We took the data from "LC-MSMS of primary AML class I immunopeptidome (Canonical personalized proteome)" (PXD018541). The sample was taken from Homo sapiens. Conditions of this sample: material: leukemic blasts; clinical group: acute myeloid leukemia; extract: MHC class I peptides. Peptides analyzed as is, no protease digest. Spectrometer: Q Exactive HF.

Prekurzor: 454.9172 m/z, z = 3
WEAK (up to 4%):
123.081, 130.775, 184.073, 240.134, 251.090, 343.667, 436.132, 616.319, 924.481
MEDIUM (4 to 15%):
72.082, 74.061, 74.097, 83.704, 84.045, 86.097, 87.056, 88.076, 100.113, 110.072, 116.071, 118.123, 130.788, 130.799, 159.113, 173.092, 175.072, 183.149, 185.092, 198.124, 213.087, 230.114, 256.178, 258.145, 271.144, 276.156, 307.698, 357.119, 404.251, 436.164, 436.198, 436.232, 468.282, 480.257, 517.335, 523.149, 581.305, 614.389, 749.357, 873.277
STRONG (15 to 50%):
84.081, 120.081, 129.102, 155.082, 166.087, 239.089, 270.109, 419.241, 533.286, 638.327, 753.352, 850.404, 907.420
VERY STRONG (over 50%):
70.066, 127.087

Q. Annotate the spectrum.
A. 70.066 is imm. P, 129.102 is y1-H2O+, 120.081 is b2-NH3++, 84.081 is imm. K-NH3, 533.286 is b4+, 419.241 is b3+, 614.389 is y5+, 86.097 is imm. L/I, 74.061 is y1++, 72.082 is imm. V, 307.698 is y5++, 404.251 is y3+, 87.056 is imm. N, 480.257 is b8++, 749.357 is b6+, 84.045 is imm. E-H2O, 468.282 is int. PLKE, 256.178 is b2+, 276.156 is y2+, 258.145 is y2-H2O+, 517.335 is y4+, 616.319 is b5-H2O+

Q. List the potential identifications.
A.
- RVYNTDPLKEK (almost certain)
Apparently also in the isolation window: GPDGTRSAF (2+, m/z 454.22): 155.082 is b2+, 166.087 is y1+, 270.109 is b3+, 581.305 is y5+, 638.327 is y6+, 753.352 is y7+, 850.404 is y8+